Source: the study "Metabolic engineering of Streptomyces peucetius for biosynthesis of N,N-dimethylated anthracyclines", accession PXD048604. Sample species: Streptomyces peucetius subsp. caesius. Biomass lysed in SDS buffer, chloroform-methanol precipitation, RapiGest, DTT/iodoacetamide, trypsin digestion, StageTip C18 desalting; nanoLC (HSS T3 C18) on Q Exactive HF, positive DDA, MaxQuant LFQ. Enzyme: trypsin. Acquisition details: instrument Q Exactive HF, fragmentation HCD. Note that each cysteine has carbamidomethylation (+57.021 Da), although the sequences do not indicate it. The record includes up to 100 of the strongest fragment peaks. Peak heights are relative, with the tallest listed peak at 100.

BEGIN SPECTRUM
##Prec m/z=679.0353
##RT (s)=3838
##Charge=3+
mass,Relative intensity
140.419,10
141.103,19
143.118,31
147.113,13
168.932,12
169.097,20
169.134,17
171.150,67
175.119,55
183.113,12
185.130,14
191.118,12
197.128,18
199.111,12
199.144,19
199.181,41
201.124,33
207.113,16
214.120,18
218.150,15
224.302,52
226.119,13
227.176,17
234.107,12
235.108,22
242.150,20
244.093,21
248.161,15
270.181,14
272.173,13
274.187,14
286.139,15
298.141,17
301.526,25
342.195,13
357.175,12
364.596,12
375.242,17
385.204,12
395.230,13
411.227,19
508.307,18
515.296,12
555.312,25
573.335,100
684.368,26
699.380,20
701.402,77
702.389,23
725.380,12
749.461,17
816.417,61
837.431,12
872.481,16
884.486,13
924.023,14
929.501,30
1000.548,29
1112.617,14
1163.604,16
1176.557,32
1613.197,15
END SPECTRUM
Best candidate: VVADGLVFAYALDQPTTVR
Conf.: very strong, 99%
Not ruled out: n/a
Mods: none; Molecular formula: C93H147N23O28; Mass error: +2.7 ppm; Share of listed intensity explained: 52%; Backbone bonds with an ion: 12 of 18; Residues the ladder does not order: G5-L6, V7-A9, P15-T17
Marked peaks: a_2 171.150 | y_1 175.119 | int(TV-H2O) 183.113 | int(AL) 185.130 | b_2 199.144 | int(TV) 201.124 | int(AY-CO) 207.113 | int(QP) 226.119 | int(AY) 235.108 | int(DQ) 244.093 | b_3 270.181 | y_2 274.187 | int(VAD) 286.139 | y_6-H2O++ 342.195 | int(LDQ) 357.175 | b_4 385.204 | b_6 555.312 | y_5 573.335 | y_6-NH3 684.368 | y_6 701.402 | y_7 816.417 | b_9 872.481 | y_8 929.501 | y_9 1000.548 | y_10 1163.604